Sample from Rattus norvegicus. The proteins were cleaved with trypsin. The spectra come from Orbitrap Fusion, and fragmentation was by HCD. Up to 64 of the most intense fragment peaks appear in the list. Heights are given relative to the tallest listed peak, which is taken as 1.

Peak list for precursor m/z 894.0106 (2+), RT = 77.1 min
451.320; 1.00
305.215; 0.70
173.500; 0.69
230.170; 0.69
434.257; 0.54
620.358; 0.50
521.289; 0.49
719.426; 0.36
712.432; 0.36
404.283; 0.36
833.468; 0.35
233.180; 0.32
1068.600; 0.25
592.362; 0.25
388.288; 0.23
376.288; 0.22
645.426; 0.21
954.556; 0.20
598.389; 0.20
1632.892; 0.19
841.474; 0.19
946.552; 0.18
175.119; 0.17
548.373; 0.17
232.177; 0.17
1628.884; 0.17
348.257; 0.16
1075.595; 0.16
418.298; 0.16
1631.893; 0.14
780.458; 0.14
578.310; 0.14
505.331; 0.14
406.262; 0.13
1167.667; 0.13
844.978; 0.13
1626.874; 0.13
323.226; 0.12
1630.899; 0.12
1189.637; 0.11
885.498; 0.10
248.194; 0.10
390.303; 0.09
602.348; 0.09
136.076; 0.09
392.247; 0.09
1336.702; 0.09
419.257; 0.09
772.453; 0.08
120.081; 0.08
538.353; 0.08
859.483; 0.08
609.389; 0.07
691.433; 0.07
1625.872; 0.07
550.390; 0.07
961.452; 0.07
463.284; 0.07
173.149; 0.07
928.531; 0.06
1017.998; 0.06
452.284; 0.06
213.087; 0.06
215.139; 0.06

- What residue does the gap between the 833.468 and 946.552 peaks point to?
  Gap of 113.084 observed, consistent with residue mass 113.084 for leucine or isoleucine (L/I).

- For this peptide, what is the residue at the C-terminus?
  K, that is, lysine.

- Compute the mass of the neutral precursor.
  1786.007 Da, i.e. (m/z − 1.00728) × 2.

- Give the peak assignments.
    451.320 y1
  598.389 y2
  712.432 y3
  841.474 y4
  954.556 y5
  1068.600 y6
  1167.667 y7
  434.257 b1
  521.289 b2
  620.358 b3
  719.426 b4
  833.468 b5
  946.552 b6
  1075.595 b7
  1189.637 b8
  1336.702 b9
  602.348 b3-H2O
  406.262 a1
  592.362 a3
  691.433 a4
  885.498 precursor-NH3 2+
  120.081 imm(F)
  305.215 intact tag

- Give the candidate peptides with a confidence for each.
  1) [TMTpro]-ESVVNLENFK[TMTpro], very high, 99%

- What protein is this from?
  RCG57827, isoform CRA_b (rCG_57827, A6J5H9), residues 90 to 99; it is shared, with other genes numbering 1.